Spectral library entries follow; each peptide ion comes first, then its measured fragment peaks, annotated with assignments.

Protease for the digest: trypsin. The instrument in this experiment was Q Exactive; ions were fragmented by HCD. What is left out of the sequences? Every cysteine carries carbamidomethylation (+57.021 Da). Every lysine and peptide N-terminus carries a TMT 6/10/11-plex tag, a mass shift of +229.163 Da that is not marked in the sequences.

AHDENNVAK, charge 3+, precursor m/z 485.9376
102.055 (47) (Imm-E)
110.072 (134) (Imm-H)
152.071 (10)
169.097 (18)
173.150 (30)
181.061 (13)
184.072 (31)
186.124 (42) (int. NV-CO)
186.153 (12)
201.098 (19) (int. NN-CO)
205.138 (11)
205.640 (220)
212.067 (22)
214.119 (15) (int. NV)
217.082 (27) (int. DE-CO)
219.637 (258) (b2(2+))
226.083 (18) (int. EN-H2O)
228.150 (15)
229.093 (30) (int. NN)
229.167 (12)
230.170 (232) (intact tag)
241.158 (78)
244.093 (14) (int. EN)
245.077 (39) (int. DE)
248.181 (25)
253.093 (19) (int. HD)
263.153 (17)
266.114 (11)
273.213 (44) (a1)
276.167 (12)
276.647 (13)
277.151 (386) (b3(2+))
292.198 (14)
301.208 (148) (b1)
313.689 (22)
318.669 (12)
323.099 (13)
327.674 (121)
332.666 (17) (b4-H2O(2+))
341.109 (20) (int. DEN-H2O)
341.182 (16)
341.672 (258) (b4(2+))
359.121 (12) (int. DEN)
367.177 (19)
375.273 (14)
375.691 (18)
376.183 (61)
376.276 (378) (y1)
384.696 (71)
386.260 (12)
389.688 (71) (b5-H2O(2+))
390.179 (48) (b5-NH3(2+))
398.202 (49)
398.693 (360) (b5(2+))
410.272 (59) (a2)
411.209 (15)
424.199 (29)
424.691 (33)
425.209 (32)
429.303 (16) (y2-H2O)
432.710 (13)
433.204 (184)
438.197 (25)
438.267 (188) (b2)
438.689 (24)
441.718 (83)
446.311 (41)
446.710 (36) (b6-H2O(2+))
447.202 (195) (b6-NH3(2+))
447.314 (999) (y2)
448.199 (21)
455.214 (12)
455.293 (15)
455.715 (190) (b6(2+))
456.137 (11)
457.298 (55)
465.220 (17)
473.733 (15)
474.226 (73)
482.739 (54)
496.737 (22) (b7-NH3(2+))
505.250 (21) (b7(2+))
528.371 (11) (y3-H2O)
546.382 (143) (y3)
553.294 (200) (b3)
556.367 (48)
626.371 (10)
643.399 (24) (y4-NH3)
654.342 (17) (a4)
660.425 (42) (y4)
682.337 (84) (b4)
699.363 (15)
757.442 (19) (y5-NH3)
768.383 (14) (a5)
774.468 (17) (y5)
796.380 (59) (b5)
882.426 (11) (a6)
893.397 (32) (b6-NH3)
910.423 (44) (b6)
Confidence: 0.99

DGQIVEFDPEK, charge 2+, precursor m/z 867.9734
101.071 (19) (Imm-Q)
101.116 (22)
110.072 (42)
111.954 (18)
120.081 (86) (Imm-F)
120.485 (18)
133.043 (81)
136.076 (180)
138.055 (78)
166.008 (20)
173.150 (98)
175.120 (112)
176.160 (26)
184.499 (20)
185.767 (19)
186.154 (31)
188.160 (23)
194.130 (393)
195.989 (18)
201.124 (26)
220.686 (25)
226.119 (23)
230.171 (787) (intact tag)
233.129 (25)
236.070 (22)
248.181 (134)
255.701 (20)
261.124 (99)
273.213 (22)
288.205 (19)
327.112 (22)
330.145 (72)
330.235 (23)
331.219 (36)
342.717 (23)
344.196 (24)
345.198 (128) (b1)
358.230 (26)
376.277 (582) (y1)
387.746 (19)
393.159 (27)
400.564 (19)
402.219 (27) (b2)
421.156 (178)
423.841 (18)
443.231 (40)
447.312 (21)
452.598 (19)
453.477 (18)
461.257 (105)
466.249 (32)
470.266 (24)
475.254 (97)
475.344 (25)
475.755 (122)
493.338 (22)
496.776 (26)
502.283 (98) (a3)
505.321 (22) (y2)
530.278 (236) (b3)
568.795 (24)
572.827 (42)
584.290 (38)
601.368 (29)
602.373 (999) (y3)
615.369 (93) (a4)
622.362 (130)
641.355 (29)
643.362 (165) (b4)
664.905 (33)
670.315 (70)
670.816 (174)
678.904 (95)
687.382 (106)
689.378 (22)
700.457 (142)
712.418 (68)
717.402 (43) (y4)
728.382 (65)
728.439 (40)
728.941 (61)
735.825 (22)
742.430 (148) (b5)
762.381 (27)
768.874 (32)
781.034 (24)
785.565 (22)
871.469 (106) (b6)
917.430 (30)
990.533 (27)
1018.537 (28) (b7)
1044.567 (31)
1092.576 (67) (y7)
1092.867 (24)
1133.573 (323) (b8)
1260.704 (23)
1489.782 (29)
1498.259 (21)
1579.798 (104)
1598.645 (24)
Confidence: 0.99

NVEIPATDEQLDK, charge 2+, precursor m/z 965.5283
107.282 (40)
107.334 (11)
107.337 (25)
107.393 (11)
110.072 (33)
120.081 (21)
138.055 (127)
138.407 (23)
141.103 (11) (int. PA-CO)
156.123 (11)
168.066 (35)
169.098 (28) (int. PA)
173.150 (89)
175.120 (36)
176.160 (13)
186.077 (11)
186.153 (53)
188.160 (27)
204.087 (42)
229.168 (32)
230.171 (627) (intact tag)
247.197 (10)
248.181 (93)
273.214 (13)
316.219 (62) (a1)
330.272 (22)
343.211 (13)
344.214 (351) (b1)
344.235 (10)
345.199 (21)
367.230 (10)
375.274 (28)
376.276 (579) (y1)
376.301 (11)
385.174 (26) (int. PATD)
415.287 (166) (a2)
443.282 (242) (b2)
463.309 (11)
486.222 (11) (int. DEQL)
491.304 (110) (y2)
544.331 (105) (a3)
555.302 (26) (b3-NH3)
571.322 (55)
572.326 (999) (b3)
604.388 (83) (y3)
623.334 (33) (y9(2+))
642.277 (28) (int. PATDEQ)
657.416 (120) (a4)
684.411 (12)
685.410 (474) (b4)
715.425 (28) (y4-NH3)
732.446 (59) (y4)
782.466 (11) (b5)
820.434 (31)
843.480 (23) (y5-H2O)
853.503 (21) (b6)
861.489 (129) (y5)
870.385 (46)
943.532 (48)
956.530 (32) (p-H2O(2+))
957.022 (65) (p-NH3(2+))
976.516 (34) (y6)
1069.573 (42) (b8)
1077.565 (42) (y7)
1090.540 (26)
1108.484 (31)
1148.604 (30) (y8)
1198.626 (22) (b9)
1227.644 (26) (y9-H2O)
1244.656 (25)
1245.655 (515) (y9)
1326.678 (23) (b10)
1358.740 (76) (y10)
1469.771 (25) (y11-H2O)
1487.784 (43) (y11)
1554.793 (45) (b12)
1586.857 (38) (y12)
1700.908 (12)
1757.916 (22)
1774.953 (97)
Confidence: 0.99

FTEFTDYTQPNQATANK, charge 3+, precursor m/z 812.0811
101.071 (159) (Imm-Q)
102.055 (49) (Imm-E)
110.071 (330)
119.082 (21)
120.081 (306) (Imm-F)
124.087 (447)
136.076 (512) (Imm-Y)
138.055 (27)
156.077 (261)
159.091 (27)
167.081 (48)
173.149 (59)
175.119 (82)
175.156 (46)
176.160 (55)
184.108 (49)
186.153 (55)
188.160 (47)
195.088 (42)
209.103 (43)
212.103 (225)
213.088 (21)
213.098 (197)
229.129 (63)
229.166 (35)
230.113 (44)
230.170 (999) (intact tag)
243.109 (66)
248.180 (219)
251.102 (27)
301.243 (45)
315.259 (24)
323.135 (57)
326.182 (44)
329.238 (72)
340.161 (198) (int. QPN)
343.254 (45)
362.134 (46)
365.239 (61)
376.275 (434) (y1)
377.239 (96) (b1)
393.233 (147)
394.172 (27)
411.198 (21) (int. PNQA)
436.737 (26)
442.247 (207)
450.254 (47)
469.259 (43)
470.758 (430)
478.260 (110)
478.291 (22) (b2)
490.319 (218) (y2)
505.318 (68)
513.303 (137)
527.299 (193)
528.292 (51) (y8-NH3(2+))
536.309 (35)
536.801 (47) (y8(2+))
559.328 (78)
561.357 (201) (y3)
570.382 (26)
575.373 (26)
576.833 (56)
603.371 (46)
607.330 (200) (b3)
613.319 (23)
618.352 (55)
636.358 (192)
662.404 (348) (y4)
684.353 (62)
704.420 (23)
732.413 (149)
733.443 (198) (y5)
741.376 (249)
744.409 (45)
747.419 (25)
754.397 (141) (b4)
779.970 (44)
784.419 (159)
803.454 (52)
827.446 (22) (a5)
844.470 (68) (y6-NH3)
855.442 (73) (b5)
861.494 (54) (y6)
872.467 (106)
970.470 (440) (b6)
975.538 (23) (y7)
985.547 (64)
1054.586 (25) (y8-H2O)
1072.594 (155) (y8)
1133.523 (94) (b7)
1134.541 (52)
1216.563 (61) (b8-H2O)
1234.575 (63) (b8)
1296.687 (21)
1362.645 (88) (b9)
1363.628 (65)
1464.784 (52) (y11)
1465.788 (64) (y11 isotope)
1467.770 (54)
Confidence: 0.99